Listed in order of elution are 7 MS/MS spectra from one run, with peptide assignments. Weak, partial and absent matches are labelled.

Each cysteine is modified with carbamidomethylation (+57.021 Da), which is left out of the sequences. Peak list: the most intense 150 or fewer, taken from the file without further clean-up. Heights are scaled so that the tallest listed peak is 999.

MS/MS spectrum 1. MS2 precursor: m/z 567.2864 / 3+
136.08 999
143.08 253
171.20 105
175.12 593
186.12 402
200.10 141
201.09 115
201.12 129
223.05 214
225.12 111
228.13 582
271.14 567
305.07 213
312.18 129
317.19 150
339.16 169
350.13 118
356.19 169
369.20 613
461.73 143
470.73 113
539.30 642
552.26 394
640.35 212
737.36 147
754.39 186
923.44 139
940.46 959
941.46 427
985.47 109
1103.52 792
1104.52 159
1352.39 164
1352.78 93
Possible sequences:
- AAQLNVYGENTGLGHR 99%
Molecular formula: C72H114N24O24
Calculated monoisotopic mass: 1698.8438 Da
Marked peaks:
  136.08 imm. Y
  143.08 b2
  175.12 y1
  200.10 int AQ
  228.13 int LN
  271.14 b3
  312.18 y2
  356.19 int QLN
  369.20 y3
  470.73 y9(2+)
  539.30 y5
  552.26 y10(2+)
  640.35 y6
  737.36 y7-NH3
  754.39 y7
  923.44 y9-NH3
  940.46 y9
  941.46 y9 iso1
  1103.52 y10
  1104.52 y10 iso1

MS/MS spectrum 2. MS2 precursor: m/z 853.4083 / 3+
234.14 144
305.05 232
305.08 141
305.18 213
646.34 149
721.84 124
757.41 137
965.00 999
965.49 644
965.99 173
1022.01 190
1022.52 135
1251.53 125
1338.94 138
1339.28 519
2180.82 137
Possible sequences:
- AGTGNDNPGNFANRPTEEVQAIASK 60%
- another sequence or form 40%
Marked peaks:
  234.14 y2
  305.18 y3
  757.41 y14(2+)
  965.00 y18(2+)
  1022.01 y19(2+)
  1022.52 y19(2+) iso1

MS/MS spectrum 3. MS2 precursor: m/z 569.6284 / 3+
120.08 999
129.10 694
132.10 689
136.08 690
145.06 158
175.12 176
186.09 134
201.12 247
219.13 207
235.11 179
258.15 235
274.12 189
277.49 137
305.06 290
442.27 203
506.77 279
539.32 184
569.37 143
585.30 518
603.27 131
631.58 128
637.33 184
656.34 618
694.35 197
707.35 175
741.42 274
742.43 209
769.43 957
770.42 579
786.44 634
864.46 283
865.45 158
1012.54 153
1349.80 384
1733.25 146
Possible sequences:
- ARVEEALKDFNASGSL 90%
Molecular formula: C73H119N21O26
Calculated monoisotopic mass: 1705.8635 Da
Marked peaks:
  120.08 imm. F
  132.10 y1
  145.06 int SG
  186.09 int NA
  201.12 y2-H2O
  219.13 y2
  258.15 y3-H2O
  506.77 b9(2+)
  585.30 b5
  637.33 b11(2+)
  656.34 b6
  707.35 b13-H2O(2+)
  769.43 b7
  1012.54 b9

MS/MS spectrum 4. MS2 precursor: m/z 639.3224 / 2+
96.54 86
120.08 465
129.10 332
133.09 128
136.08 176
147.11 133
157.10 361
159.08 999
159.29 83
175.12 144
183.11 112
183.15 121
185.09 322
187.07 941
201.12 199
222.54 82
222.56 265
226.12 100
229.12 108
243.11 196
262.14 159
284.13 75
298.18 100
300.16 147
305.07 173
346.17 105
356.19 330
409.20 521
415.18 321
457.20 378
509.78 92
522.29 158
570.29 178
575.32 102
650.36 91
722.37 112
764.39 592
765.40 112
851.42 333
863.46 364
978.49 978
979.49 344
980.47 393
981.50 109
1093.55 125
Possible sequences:
- DALDVNQIFDK 99%
Molecular formula: C56H88N14O20
Calculated monoisotopic mass: 1276.6299 Da
Marked peaks:
  120.08 imm. F
  129.10 y1-H2O
  147.11 y1
  159.08 a2
  187.07 b2
  201.12 int LD-CO
  229.12 int LD
  243.11 int NQ
  262.14 y2
  300.16 b3
  356.19 int NQI
  409.20 y3
  415.18 b4
  457.20 int DVNQ
  522.29 y4
  650.36 y5
  764.39 y6
  851.42 b8-H2O
  863.46 y7
  978.49 y8
  979.49 y8 iso1

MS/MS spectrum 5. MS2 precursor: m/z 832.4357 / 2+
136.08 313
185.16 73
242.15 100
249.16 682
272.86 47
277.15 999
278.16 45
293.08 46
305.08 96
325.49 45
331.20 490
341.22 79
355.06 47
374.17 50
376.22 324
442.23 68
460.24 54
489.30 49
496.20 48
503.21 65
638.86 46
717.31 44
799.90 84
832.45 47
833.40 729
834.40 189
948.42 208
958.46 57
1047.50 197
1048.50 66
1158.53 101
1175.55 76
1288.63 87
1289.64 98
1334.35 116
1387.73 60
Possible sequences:
- YLVLQVDPEFEPSK 99%
Molecular formula: C78H118N16O24
Calculated monoisotopic mass: 1662.8505 Da
Marked peaks:
  136.08 imm. Y
  242.15 int LQ
  249.16 a2
  277.15 b2
  278.16 b2 iso1
  331.20 y3
  341.22 int VLQ
  376.22 b3
  442.23 y4-H2O
  460.24 y4
  489.30 b4
  503.21 int PEFE
  948.42 y8
  1047.50 y9
  1048.50 y9 iso1
  1158.53 y10-NH3
  1175.55 y10
  1288.63 y11
  1387.73 y12

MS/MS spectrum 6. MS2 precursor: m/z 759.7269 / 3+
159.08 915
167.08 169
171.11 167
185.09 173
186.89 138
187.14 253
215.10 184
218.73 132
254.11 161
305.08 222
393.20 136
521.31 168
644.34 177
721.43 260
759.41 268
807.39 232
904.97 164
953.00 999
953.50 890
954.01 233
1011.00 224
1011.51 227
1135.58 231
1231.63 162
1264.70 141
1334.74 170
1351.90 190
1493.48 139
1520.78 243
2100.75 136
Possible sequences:
- SAVDPSSIDAAKDDAISINFLK 90%
Molecular formula: C99H161N25O36
Calculated monoisotopic mass: 2276.1536 Da
Marked peaks:
  159.08 b2
  167.08 int PS-H2O
  171.11 int AV
  185.09 int PS
  215.10 int VD
  521.31 y4
  721.43 y6
  953.00 y18(2+)
  953.50 y18(2+) iso1
  954.01 y18(2+) iso2
  1135.58 y10
  1334.74 y12
  1520.78 y14

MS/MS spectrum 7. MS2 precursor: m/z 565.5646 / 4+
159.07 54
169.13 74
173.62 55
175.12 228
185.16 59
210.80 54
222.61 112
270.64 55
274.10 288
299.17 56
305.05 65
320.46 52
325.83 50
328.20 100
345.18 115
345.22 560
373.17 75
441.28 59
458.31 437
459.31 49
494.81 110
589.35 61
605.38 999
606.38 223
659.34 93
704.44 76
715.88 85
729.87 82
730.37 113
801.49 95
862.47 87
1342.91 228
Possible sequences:
- TGDVKPEEDKVLFPVFLGLR 90%
Molecular formula: C105H167N25O30
Calculated monoisotopic mass: 2258.2311 Da
Marked peaks:
  159.07 b2
  175.12 y1
  274.10 b3
  328.20 y3-NH3
  345.18 a4
  345.22 y3
  373.17 b4
  441.28 y4-NH3
  458.31 y4
  459.31 y4 iso1
  605.38 y5
  606.38 y5 iso1
  704.44 y6
  729.87 b13(2+)
  730.37 b13(2+) iso1
  801.49 y7

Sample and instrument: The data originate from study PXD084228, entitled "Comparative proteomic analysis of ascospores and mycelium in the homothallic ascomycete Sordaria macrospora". In terms of species, the sample is from Sordaria macrospora. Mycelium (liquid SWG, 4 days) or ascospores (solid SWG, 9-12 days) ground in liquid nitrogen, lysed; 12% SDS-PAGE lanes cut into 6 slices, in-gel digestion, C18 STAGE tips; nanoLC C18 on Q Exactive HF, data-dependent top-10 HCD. Conditions of this sample: genotype: wild type; medium: SWG medium. Protein cleavage by trypsin. Precursors were fragmented using HCD; instrument: Q Exactive HF.